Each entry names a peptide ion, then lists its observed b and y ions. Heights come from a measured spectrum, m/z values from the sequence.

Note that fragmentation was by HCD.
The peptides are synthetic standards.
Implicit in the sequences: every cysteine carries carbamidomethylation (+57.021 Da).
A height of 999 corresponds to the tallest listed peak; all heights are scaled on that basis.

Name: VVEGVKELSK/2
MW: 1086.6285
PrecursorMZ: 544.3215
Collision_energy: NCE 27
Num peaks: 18
147.113 130 y1
199.144 519 b2
234.145 90 y2
328.187 90 b3
347.229 60 y3
380.732 40 y7 2+
385.208 70 b4
445.253 579 y8 2+
476.271 60 y4
484.277 50 b5
494.787 529 y9 2+
604.366 140 y5
703.435 40 y6
741.414 60 b7
760.456 390 y7
854.498 70 b8
889.499 999 y8
988.567 70 y9

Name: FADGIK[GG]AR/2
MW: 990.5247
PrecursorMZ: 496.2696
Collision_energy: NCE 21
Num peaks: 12
175.119 130 y1
219.113 430 b2
246.156 80 y2
334.140 200 b3
387.217 300 y6 2+
422.735 120 y7 2+
488.294 519 y3
504.245 100 b5
601.378 90 y4
658.399 330 y5
773.426 999 y6
844.464 220 y7

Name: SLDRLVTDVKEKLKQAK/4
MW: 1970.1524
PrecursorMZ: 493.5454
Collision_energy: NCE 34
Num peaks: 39
147.113 150 y1
201.123 180 b2
218.150 120 y2
236.629 50 b4 2+
293.171 60 b5 2+
294.197 20 y5 2+
316.150 40 b3
342.706 20 b6 2+
346.208 90 y3
357.901 330 y9 3+
393.229 20 b7 2+
396.243 30 y10 3+
422.766 120 y7 2+
429.926 130 y11 3+
462.949 10 y12 3+
472.251 200 b4
474.303 110 y4
486.814 380 y8 2+
536.348 609 y9 2+
542.658 30 b14 3+
552.677 100 y14 3+
585.336 709 b5
587.388 120 y5
591.019 999 y15 3+
593.861 270 y10 2+
609.023 20 b16 3+
628.714 250 y16 3+
628.846 10 b11 2+
644.385 539 y11 2+
684.404 150 b6
692.893 10 b12 2+
693.919 40 y12 2+
715.482 100 y6
750.461 20 y13 2+
785.452 10 b7
828.512 20 y14 2+
844.525 150 y7
900.479 190 b8
972.620 40 y8

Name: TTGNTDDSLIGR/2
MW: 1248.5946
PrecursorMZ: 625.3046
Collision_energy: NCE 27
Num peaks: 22
203.103 480 b2
232.140 400 y2
260.124 20 b3
345.224 160 y3
374.167 100 b4
438.725 20 y8 2+
458.309 70 y4
475.215 40 b5
495.746 20 y9 2+
524.257 40 y10 2+
545.341 180 y5
574.781 130 y11 2+
590.242 20 b6
660.367 210 y6
705.269 10 b7
775.394 390 y7
876.442 390 y8
905.385 20 b9
990.485 180 y9
1018.469 20 b10
1047.506 999 y10
1148.554 30 y11

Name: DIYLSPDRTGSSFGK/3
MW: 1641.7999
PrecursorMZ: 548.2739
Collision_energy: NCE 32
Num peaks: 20
147.113 90 y1
204.134 210 y2
229.118 300 b2
351.203 60 y3
392.182 110 b3
420.222 60 y8 2+
438.235 30 y4
477.736 20 y9 2+
505.266 100 b4
525.267 10 y5
526.262 450 y10 2+
569.778 999 y11 2+
582.288 20 y6
626.320 529 y12 2+
683.336 20 y7
707.852 959 y13 2+
839.437 30 y8
954.464 10 y9
1051.517 110 y10
1138.549 120 y11

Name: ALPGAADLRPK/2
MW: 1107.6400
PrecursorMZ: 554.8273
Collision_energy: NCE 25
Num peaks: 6
185.128 20 b2
462.767 999 y9 2+
513.351 20 y4
699.415 10 y6
827.473 10 y8
924.526 40 y9

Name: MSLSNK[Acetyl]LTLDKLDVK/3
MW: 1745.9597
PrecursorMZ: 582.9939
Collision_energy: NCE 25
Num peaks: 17
147.113 30 y1
219.080 120 b2
246.181 180 y2
332.164 10 b3
466.277 10 y8 2+
602.387 10 y5
607.871 40 y10 2+
664.893 90 y11 2+
703.344 30 b6
708.409 470 y12 2+
717.414 10 y6
751.400 100 b13 2+
764.951 609 y13 2+
808.467 999 y14 2+
816.428 10 b7
931.546 50 y8
1044.630 20 y9